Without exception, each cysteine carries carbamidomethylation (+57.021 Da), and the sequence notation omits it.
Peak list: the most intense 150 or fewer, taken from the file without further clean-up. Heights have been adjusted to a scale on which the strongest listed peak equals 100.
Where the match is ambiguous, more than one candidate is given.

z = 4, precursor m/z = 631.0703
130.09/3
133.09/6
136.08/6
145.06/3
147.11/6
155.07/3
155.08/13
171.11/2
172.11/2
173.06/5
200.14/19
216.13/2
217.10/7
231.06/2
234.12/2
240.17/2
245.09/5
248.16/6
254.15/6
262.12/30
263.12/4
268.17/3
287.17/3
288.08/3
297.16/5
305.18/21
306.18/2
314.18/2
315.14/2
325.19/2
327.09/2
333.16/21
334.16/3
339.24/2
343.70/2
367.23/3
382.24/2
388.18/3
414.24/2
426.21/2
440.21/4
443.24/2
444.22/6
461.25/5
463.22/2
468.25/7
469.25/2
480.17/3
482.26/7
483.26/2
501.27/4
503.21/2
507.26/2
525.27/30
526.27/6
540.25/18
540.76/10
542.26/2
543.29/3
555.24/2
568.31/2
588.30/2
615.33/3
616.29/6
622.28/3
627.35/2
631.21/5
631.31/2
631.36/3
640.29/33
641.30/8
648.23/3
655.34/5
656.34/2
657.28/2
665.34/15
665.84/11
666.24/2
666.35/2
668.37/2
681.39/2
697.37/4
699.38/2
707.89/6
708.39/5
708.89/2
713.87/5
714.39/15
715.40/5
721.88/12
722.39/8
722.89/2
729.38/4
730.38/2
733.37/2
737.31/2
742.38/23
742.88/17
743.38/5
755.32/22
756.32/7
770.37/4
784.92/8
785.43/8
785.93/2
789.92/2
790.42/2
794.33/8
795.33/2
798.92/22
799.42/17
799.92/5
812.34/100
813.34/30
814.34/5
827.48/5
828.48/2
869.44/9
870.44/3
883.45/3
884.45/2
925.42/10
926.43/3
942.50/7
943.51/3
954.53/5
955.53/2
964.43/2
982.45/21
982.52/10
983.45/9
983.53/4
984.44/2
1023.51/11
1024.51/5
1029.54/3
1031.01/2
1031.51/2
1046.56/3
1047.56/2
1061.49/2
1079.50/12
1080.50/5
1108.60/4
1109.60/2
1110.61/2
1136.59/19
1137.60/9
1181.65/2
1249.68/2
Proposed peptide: FNAKPGVIDSKGDIPGLGDDGYGTK
Match probability: 99%
Modified residues: none
Backbone bonds with an ion: 20 of 24
Order taken from the database: F1-N2, P5-G6, K11-D13
Ion assignments:
812.34 y8
640.29 y6
262.12 b2
525.27 y5
813.34 y8 isotope
755.32 y7
798.92 b16 2+
333.16 b3
982.45 y10
305.18 y3
200.14 internal AK
540.25 y11 2+
799.42 b16 2+ isotope
665.34 b13 2+
714.39 b7
155.08 internal PG
721.88 b14 2+
1079.50 y11
665.84 b13 2+ isotope
540.76 y11 2+ isotope
925.42 y9
983.45 y10 isotope
641.30 y6 isotope
794.33 y8-H2O
722.39 b14 2+ isotope
942.50 b9
756.32 y7 isotope
482.26 internal PGVID
468.25 y4
248.16 y2
254.15 internal PGV
444.22 b4-NH3
147.11 y1
136.08 Imm-Y
526.27 y5 isotope
245.09 b2-NH3
827.48 b8
799.92 b16 2+ 2nd isotope
814.34 y8 2nd isotope
1080.50 y11 isotope
173.06 internal GD
461.25 b4
715.40 b7 isotope
440.21 internal PGLGD
697.37 b7-NH3
263.12 b2 isotope
334.16 b3 isotope
926.43 y9 isotope
1029.54 b10
268.17 internal IPG
943.51 b9 isotope
130.09 y1-NH3
288.08 internal GDD
388.18 internal DSKG
622.28 y6-H2O
367.23 internal PGVI
615.33 b6
145.06 internal GD-CO
287.17 y3-H2O
795.33 y8-H2O isotope
414.24 internal KGDI
666.35 b13 2+ 2nd isotope
306.18 y3 isotope
234.12 a2
1031.01 y21 2+
171.11 internal GL
1061.49 y11-H2O
382.24 internal KPGV
555.24 internal PGLGDD
1031.51 y21 2+ isotope
314.18 internal NAK
790.42 b16-H2O 2+ isotope
483.26 internal PGVID isotope
722.89 b14 2+ 2nd isotope
737.31 y7-H2O
828.48 b8 isotope
789.92 b16-H2O 2+
507.26 y5-H2O
325.19 internal PGLG
469.25 y4 isotope
315.14 b3-H2O
443.24 b4-H2O
463.22 y9 2+
231.06 internal DD
216.13 internal SK

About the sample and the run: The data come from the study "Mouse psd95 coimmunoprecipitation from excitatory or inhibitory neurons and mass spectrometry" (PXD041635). Species: Mus musculus. Experimental condition: genotype: PSD95-GFP knock-in, Cre in CaMKII excitatory neurons; neuron type: excitatory; extract: GFP nanobody pull-down of PSD95 complexes. The digestion used trypsin. Fragmentation by HCD; spectra measured on LTQ.